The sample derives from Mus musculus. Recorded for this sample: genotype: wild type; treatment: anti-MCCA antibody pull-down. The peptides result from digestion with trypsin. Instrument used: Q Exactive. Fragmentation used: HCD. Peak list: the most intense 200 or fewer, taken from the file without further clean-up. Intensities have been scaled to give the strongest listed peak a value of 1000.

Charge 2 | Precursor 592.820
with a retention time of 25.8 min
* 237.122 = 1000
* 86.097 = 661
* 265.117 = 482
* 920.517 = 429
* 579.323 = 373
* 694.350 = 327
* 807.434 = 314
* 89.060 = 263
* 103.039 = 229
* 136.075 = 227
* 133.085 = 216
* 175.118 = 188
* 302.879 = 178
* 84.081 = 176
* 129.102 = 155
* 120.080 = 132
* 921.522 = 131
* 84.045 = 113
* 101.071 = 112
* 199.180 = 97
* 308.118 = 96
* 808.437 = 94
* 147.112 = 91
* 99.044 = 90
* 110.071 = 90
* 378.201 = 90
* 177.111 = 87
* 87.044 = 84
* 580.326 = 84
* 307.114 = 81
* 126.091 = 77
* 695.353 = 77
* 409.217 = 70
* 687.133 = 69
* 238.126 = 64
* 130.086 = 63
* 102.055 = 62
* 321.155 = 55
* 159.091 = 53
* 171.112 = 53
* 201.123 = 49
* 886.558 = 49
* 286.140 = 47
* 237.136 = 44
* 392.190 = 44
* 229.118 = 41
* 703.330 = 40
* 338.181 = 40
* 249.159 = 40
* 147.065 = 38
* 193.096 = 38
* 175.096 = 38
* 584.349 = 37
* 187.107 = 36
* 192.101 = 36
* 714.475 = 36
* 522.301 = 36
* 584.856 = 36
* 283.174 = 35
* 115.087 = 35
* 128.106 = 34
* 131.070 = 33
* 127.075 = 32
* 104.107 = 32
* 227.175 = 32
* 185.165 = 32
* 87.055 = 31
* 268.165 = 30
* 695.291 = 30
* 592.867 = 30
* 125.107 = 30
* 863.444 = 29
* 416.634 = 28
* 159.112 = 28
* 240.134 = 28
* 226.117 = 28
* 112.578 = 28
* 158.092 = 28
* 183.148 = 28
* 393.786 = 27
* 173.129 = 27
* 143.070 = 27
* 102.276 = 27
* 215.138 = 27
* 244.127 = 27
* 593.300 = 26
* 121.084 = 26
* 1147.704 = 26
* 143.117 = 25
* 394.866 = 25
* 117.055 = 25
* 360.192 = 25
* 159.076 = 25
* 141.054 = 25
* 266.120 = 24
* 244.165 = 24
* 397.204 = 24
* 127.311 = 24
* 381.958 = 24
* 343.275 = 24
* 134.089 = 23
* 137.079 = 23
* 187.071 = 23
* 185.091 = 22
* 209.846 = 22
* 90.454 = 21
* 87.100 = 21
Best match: TYLLDGIAYR
P(correct): 99%
Molecular formula: C55H85N13O16
Monoisotopic mass: 1183.6237 Da
Bond coverage: 8 of 9
Source protein: Spectrin alpha chain, non-erythrocytic 1 (Sptan1, A3KGU9)
Organism: Mus musculus
Order not fixed by the main ion series: T1-Y2
Fragment annotation:
237.12 → a2+
86.10 → imm(L/I)
265.12 → b2+
920.52 → y8+
579.32 → y5+
694.35 → y6+
807.43 → y7+
136.08 → imm(Y)
175.12 → y1+
921.52 → y8+ M+1
199.18 → internal-LL-CO
808.44 → y7+ M+1
378.20 → b3+
580.33 → y5+ M+1
695.35 → y6+ M+1
409.22 → y3+
238.13 → a2+ M+1
321.16 → y2-NH3+
171.11 → internal-GI
201.12 → internal-LD-CO
286.14 → internal-LDG
392.19 → y3-NH3+
229.12 → internal-LD
338.18 → y2+
522.30 → y4+
227.18 → internal-LL
158.09 → y1-NH3+
143.12 → internal-GI-CO
360.19 → b3-H2O+
266.12 → b2+ M+1
137.08 → imm(Y) M+1
87.10 → imm(L/I) M+1